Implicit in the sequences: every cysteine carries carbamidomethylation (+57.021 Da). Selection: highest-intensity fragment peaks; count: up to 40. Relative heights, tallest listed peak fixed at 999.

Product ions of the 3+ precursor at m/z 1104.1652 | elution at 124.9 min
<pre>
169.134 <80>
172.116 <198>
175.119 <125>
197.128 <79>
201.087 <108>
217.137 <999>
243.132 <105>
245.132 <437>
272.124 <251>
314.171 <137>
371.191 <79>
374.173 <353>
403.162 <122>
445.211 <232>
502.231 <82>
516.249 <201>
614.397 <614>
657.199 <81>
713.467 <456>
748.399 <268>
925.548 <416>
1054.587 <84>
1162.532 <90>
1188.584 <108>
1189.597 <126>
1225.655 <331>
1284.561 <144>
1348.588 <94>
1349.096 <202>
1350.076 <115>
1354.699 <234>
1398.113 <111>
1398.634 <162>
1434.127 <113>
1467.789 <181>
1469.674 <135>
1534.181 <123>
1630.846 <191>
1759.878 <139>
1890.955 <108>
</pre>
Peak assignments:
614.397 → y5+
713.467 → y6+ +V
925.548 → y8+ +PD
1054.587 → y9+ +E
1225.655 → y11+ +GN
1354.699 → y12+ +E
1467.789 → y13+ +L
1630.846 → y14+ +Y
1759.878 → y15+ +E
1348.588 → y23++
1398.113 → y24++ +V
245.132 → b2+ +MI
374.173 → b3+ +E
445.211 → b4+ +A
516.249 → b5+ +A
217.137 → a2+
169.134 → int. VP-CO
197.128 → int. VP
201.087 → int. EA
243.132 → int. IE
272.124 → int. EAA
314.171 → int. IEA
371.191 → int. EAAV
1349.096 → y23++ iso1
Plausible peptides:
1. MIEAAVEEDDDAMMEYLEGNEPDVPTLRK (99%)
PTMs: none | Elemental formula: C139H220N34O53S3 | Calculated mass: 3309.4727 Da | Backbone bonds with an ion: 14 of 28 | Taxon: Ruegeria pomeroyi | Order taken from the database: M1-I2, E7-M14, G19-N20, P22-D23, P25-K29

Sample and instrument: Species listed for the study: Alteromonas macleodii and Ruegeria pomeroyi DSS-3. Sample conditions: strain: DSS-3; material: cells; medium: glucose + acetate. enzyme=trypsin. Tandem mass spectra were obtained on Orbitrap Fusion.